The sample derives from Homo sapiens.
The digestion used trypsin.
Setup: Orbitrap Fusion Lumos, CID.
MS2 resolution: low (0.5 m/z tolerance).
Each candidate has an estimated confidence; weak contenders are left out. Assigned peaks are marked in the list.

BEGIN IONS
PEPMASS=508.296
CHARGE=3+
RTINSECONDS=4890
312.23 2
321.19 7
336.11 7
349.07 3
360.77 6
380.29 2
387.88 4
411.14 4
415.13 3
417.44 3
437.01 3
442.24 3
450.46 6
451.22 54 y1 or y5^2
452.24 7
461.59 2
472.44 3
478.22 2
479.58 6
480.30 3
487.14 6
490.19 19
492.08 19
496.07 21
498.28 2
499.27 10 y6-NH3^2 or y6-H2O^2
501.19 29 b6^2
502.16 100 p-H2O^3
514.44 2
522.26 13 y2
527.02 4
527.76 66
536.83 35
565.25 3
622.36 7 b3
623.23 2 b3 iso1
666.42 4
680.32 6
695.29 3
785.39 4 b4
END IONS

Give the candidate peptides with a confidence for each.
(tmtpro)-FGIYDTAK(tmtpro) (99%)

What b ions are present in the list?
b3, b4 and b6.